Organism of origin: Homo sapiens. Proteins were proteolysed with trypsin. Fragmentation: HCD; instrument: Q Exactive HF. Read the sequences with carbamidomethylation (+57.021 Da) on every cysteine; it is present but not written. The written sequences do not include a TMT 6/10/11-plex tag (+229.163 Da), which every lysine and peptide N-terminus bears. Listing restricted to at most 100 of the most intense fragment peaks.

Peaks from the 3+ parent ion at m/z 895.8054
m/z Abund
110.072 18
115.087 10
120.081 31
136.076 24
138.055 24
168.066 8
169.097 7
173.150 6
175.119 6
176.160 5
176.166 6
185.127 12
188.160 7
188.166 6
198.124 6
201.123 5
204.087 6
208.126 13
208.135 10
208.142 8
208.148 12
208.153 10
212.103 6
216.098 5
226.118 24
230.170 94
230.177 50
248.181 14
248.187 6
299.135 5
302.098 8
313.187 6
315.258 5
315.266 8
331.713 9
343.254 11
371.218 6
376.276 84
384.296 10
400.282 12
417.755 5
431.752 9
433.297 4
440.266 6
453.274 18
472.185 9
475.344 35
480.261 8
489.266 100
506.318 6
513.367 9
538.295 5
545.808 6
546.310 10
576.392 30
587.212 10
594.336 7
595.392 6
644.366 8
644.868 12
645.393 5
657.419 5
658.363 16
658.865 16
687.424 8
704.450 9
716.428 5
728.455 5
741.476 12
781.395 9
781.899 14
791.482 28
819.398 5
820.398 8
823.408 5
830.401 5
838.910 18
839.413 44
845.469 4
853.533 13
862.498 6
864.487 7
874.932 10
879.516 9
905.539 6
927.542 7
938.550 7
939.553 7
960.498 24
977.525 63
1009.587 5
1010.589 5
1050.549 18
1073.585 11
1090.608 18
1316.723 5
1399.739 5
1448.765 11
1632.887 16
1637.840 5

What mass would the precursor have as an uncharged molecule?
2684.394 Da, which is the difference m/z − 1.00728 multiplied by 3.

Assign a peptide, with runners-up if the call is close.
IYRAEDIPQMDDAFSQTVK - 0.99

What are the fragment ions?
120.08 imm. F, 136.08 imm. Y, 198.12 internal PQ-CO, 201.12 internal TV, 216.10 internal SQ, 226.12 internal PQ, 230.17 whole tag, 302.10 internal DDA, 315.26 a_1, 331.71 b_3++, 343.25 b_1, 376.28 y_1, 431.75 b_5++, 472.19 internal PQMD, 475.34 y_2, 480.26 b_6-H2O++, 489.27 b_6++, 506.32 b_2, 545.81 b_7++, 576.39 y_3, 587.21 internal PQMDD, 594.34 b_8++, 645.39 b_3-NH3, 658.36 b_9++, 658.87 b_9++ M+1, 687.42 y_4-NH3, 704.45 y_4, 716.43 b_4-NH3, 781.40 b_11++, 781.90 b_11++ M+1, 791.48 y_5, 830.40 b_12-NH3++, 838.91 b_12++, 845.47 b_5-NH3, 862.50 b_5, 938.55 y_6, 939.55 y_6 M+1, 960.50 b_6-NH3, 977.53 b_6, 1009.59 y_7, 1010.59 y_7 M+1, 1073.59 b_7-NH3, 1090.61 b_7

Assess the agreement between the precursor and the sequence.
A theoretical m/z of 895.8035 puts the error at +2.2 ppm.

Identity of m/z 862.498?
The signal at m/z 862.498 corresponds to b_5, namely the first 5 residues (IYRAE), charge 1+.

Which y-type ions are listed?
y1, y2, y3, y4, y5, y6 and y7.